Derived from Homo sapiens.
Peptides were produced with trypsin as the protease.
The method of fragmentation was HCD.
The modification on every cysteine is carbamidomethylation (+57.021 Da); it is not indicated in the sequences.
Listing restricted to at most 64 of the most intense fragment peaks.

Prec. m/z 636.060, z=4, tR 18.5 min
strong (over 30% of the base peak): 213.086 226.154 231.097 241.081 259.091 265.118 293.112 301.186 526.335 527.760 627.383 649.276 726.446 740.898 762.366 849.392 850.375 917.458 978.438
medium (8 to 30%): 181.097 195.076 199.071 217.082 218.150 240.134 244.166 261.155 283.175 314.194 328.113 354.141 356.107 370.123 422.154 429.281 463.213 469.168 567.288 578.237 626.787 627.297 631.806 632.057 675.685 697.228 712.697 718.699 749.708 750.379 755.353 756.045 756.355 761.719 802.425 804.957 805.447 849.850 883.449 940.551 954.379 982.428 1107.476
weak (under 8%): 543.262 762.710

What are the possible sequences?
EEEEDTAEKPGKEEDVVTPKPGK (99%)

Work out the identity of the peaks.
231.097 -> a(2); 241.081 -> b(2)-H2O; 259.091 -> b(2); 283.175 -> y(3)-H2O; 301.186 -> y(3); 314.194 -> y(6)^2; 370.123 -> b(3)-H2O; 429.281 -> y(4); 526.335 -> y(5); 627.383 -> y(6); 631.806 -> prec-NH3^4; 632.057 -> prec-NH3^4 iso1; 675.685 -> y(19)^3; 718.699 -> y(20)^3; 726.446 -> y(7); 740.898 -> y(14)^2; 761.719 -> y(21)^3; 804.957 -> y(15)^2; 849.850 -> b(15)-H2O^2; 940.551 -> y(9)
Probably mixed in: YEESLADSDNK, 2+, precursor 635.77. Ions: 261.155 -> y(2); 293.112 -> b(2); 422.154 -> b(3); 463.213 -> y(4); 578.237 -> y(5); 649.276 -> y(6); 762.366 -> y(7); 849.392 -> y(8); 978.438 -> y(9); 1107.476 -> y(10)